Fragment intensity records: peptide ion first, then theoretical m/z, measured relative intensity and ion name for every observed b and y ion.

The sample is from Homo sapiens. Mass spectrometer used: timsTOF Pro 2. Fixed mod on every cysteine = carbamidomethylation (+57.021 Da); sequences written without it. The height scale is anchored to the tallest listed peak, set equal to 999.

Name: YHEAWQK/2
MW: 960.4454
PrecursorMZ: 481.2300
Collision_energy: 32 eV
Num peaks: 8
275.17 722 y2
301.13 999 b2
430.17 434 b3
461.25 622 y3
501.21 151 b4
532.29 427 y4
661.33 295 y5
687.29 308 b5

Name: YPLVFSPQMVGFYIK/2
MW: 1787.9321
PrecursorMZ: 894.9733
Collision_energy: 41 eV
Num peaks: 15
261.12 662 b2
374.21 699 b3
423.26 450 y3
473.28 462 b4
570.33 999 y4
620.34 674 b5
627.35 662 y5
707.38 425 b6
726.42 462 y6
857.46 125 y7
985.52 512 y8
1063.53 237 b9
1082.57 649 y9
1169.60 587 y10
1316.67 637 y11

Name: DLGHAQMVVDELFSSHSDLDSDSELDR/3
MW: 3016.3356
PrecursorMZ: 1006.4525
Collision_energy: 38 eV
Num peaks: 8
423.20 837 b4
494.24 407 b5
821.36 662 y7
1164.50 290 y10
1195.54 697 b11
1198.53 999 y21²⁺
1200.03 871 b22²⁺
1298.08 558 y23²⁺

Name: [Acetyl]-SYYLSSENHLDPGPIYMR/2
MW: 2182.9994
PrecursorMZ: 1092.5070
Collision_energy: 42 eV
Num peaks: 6
456.18 835 b3
833.43 999 y7
948.46 999 y8
1198.60 655 y10
1236.55 655 b10
1351.58 655 b11

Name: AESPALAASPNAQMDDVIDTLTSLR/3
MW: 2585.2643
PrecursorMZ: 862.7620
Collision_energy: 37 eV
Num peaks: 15
375.24 494 y3
569.29 216 b6
589.37 546 y5
640.33 525 b7
690.41 258 y6
711.37 515 b8
798.40 237 b9
805.44 412 y7
918.53 793 y8
938.46 546 y17²⁺
1009.49 999 b11
1017.59 453 y9
1080.53 371 b12
1132.62 453 y10
1378.69 639 y12

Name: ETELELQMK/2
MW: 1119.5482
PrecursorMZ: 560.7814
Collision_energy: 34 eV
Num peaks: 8
406.21 830 y3
473.22 714 b4
519.30 437 y4
648.34 606 y5
761.42 696 y6
843.41 999 b7
890.47 357 y7
991.51 437 y8

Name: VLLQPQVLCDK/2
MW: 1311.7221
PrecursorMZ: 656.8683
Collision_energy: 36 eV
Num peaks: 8
326.24 999 b3
422.17 353 y3
535.25 500 y4
634.32 343 y5
762.38 793 y6
859.43 666 y7
987.49 568 y8
1100.58 108 y9

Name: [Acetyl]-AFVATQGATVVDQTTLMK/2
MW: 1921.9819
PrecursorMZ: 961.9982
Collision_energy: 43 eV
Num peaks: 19
261.12 915 b2
360.19 999 b3
391.24 549 y3
431.23 839 b4
492.29 602 y4
532.28 579 b5
593.33 168 y5
660.34 458 b6
717.36 526 b7
788.39 496 b8
836.42 69 y7
889.44 381 b9
935.49 305 y8
1034.56 473 y9
1135.60 458 y10
1206.64 320 y11
1263.66 526 y12
1391.72 259 y13
1492.77 191 y14

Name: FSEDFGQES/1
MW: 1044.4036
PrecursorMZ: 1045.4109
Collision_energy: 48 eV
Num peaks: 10
363.15 854 y3
420.17 233 y4
479.18 582 b4
567.24 776 y5
626.25 999 b5
682.27 912 y6
683.27 630 b6
811.31 815 y7
811.33 640 b7
940.37 757 b8